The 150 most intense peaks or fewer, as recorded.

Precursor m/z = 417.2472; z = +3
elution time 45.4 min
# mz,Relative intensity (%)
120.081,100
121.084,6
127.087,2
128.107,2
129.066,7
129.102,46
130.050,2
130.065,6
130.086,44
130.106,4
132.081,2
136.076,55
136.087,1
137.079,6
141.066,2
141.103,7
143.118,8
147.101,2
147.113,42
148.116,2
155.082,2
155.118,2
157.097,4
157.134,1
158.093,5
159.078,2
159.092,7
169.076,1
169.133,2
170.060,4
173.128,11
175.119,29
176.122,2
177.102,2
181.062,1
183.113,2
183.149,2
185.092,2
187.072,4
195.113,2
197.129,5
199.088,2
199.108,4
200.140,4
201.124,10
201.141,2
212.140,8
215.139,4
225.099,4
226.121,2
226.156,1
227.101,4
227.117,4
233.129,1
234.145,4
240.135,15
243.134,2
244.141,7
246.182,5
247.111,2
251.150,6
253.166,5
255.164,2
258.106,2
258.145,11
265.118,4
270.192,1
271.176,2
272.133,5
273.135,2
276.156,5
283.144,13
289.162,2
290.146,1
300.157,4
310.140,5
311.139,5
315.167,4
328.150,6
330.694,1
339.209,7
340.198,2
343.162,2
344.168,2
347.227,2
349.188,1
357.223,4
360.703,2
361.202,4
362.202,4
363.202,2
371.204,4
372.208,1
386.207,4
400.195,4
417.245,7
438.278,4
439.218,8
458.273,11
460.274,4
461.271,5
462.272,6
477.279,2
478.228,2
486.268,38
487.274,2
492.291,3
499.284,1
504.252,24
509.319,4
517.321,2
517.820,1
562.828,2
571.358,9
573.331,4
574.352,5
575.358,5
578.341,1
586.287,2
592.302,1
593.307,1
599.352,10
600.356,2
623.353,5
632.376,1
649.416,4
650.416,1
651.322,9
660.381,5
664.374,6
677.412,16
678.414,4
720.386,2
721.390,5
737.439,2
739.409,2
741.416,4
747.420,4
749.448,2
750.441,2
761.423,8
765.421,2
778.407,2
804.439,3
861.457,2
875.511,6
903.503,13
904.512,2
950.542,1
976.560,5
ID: [Delta:H(2)C(2)]-VNIRPAPETVK
Confidence: good, 85%
Modifications: an acetaldehyde adduct on the N-terminus; Monoisotopic mass: 1248.7190 Da; Bonds covered: 7 of 10; Neutral mass: 1248.720 Da; Order not shown by the fragments: I3-R4, P5-A6, P7-E8
Fragment matches: {"147.113": "y1", "246.182": "y2", "347.227": "y3", "573.331": "y5", "741.416": "y7", "562.828": "y10^2", "240.135": "b2", "509.319": "b4", "255.164": "b4^2", "677.412": "b6", "339.209": "b6^2", "903.503": "b8", "129.102": "y1-H2O", "130.086": "y1-NH3", "362.202": "y7-H2O^2", "492.291": "b4-NH3", "660.381": "b6-NH3", "330.694": "b6-NH3^2", "212.140": "a2", "649.416": "a6", "875.511": "a8", "417.245": "p^3", "310.140": "int(PET-H2O)", "328.150": "int(PET)", "148.116": "y1 iso1", "650.416": "a6 iso1", "678.414": "b6 iso1", "904.512": "b8 iso1"}

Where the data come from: Proteins were digested with trypsin. Run on Q Exactive, fragmented with HCD.